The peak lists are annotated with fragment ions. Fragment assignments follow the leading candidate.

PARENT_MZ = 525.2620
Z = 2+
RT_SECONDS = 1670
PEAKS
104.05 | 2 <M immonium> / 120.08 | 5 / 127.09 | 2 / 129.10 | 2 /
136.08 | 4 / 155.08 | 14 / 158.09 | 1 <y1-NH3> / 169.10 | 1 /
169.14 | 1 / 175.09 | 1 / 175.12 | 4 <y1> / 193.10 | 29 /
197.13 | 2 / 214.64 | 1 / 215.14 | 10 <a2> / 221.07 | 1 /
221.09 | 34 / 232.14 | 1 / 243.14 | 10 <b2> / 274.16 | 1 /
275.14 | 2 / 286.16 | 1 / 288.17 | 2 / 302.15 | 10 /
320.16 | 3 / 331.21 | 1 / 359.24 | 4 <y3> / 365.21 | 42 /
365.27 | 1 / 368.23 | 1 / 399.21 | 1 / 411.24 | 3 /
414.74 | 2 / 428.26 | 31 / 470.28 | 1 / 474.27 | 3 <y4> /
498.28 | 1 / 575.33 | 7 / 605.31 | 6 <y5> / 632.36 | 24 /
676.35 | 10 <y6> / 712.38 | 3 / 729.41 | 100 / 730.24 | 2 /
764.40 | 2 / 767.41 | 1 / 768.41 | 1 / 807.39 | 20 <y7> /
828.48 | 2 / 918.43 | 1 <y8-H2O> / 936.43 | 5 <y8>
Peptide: LEMAMDALR
Confidence: almost certain, 99%
Chemical formula: C43H76N12O14S2 | Monoisotopic mass: 1048.5045 Da | Precursor error: +4.7 ppm | Share of listed intensity explained: 18% | Protein's organism: Nitratidesulfovibrio vulgaris | Neutral mass: 1048.509 Da | Stretches of unproven order: A7-L8
Apparently also in the isolation window: GYVPGFPVGR (2+, m/z 524.78): 221.09 b2 | 232.14 y2 | 320.16 b3 | 331.21 y3 | 428.26 y4 | 575.33 y5 | 632.36 y6 | 729.41 y7 | 828.48 y8

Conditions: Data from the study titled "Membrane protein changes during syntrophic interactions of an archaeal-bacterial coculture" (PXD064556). Species listed for the study: Nitratidesulfovibrio vulgaris str. Hildenborough and Methanococcus maripaludis S2. Proteolysis was carried out with trypsin. Precursors were fragmented using HCD; instrument: Orbitrap Exploris 480.